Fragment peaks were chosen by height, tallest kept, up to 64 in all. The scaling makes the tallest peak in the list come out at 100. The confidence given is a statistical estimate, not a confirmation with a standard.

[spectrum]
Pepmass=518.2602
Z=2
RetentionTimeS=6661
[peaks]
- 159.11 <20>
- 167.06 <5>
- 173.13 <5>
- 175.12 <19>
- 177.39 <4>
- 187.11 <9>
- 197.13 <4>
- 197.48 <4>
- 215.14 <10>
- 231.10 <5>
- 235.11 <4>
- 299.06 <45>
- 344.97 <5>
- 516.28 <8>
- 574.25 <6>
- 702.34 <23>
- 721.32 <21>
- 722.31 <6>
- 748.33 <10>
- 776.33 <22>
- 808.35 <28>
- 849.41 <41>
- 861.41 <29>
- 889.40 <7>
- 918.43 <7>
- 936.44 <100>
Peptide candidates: {"VSFGEYALK and a sodium ion in place of a proton (+21.982 Da), position not fixed by the fragments": "90%"}
From protein: Large ribosomal subunit protein uL16 (rplP, Q9HWE2)
Position in protein: 27-35
Observed mass: 1034.506 Da
Assignments: 702.34 y6, 849.41 y7, 936.44 y8, 187.11 b2, 776.33 b7, 918.43 y8-H2O, 159.11 a2, 748.33 a7, 235.11 internal SF

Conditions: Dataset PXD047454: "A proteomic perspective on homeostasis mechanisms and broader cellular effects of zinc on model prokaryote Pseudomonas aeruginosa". Derived from Pseudomonas aeruginosa PAO1. Sample conditions: material: cells; medium: M9 minimal medium; time: 16 h (mid-log phase). The proteins underwent trypsin digestion. Instrument used: Q Exactive.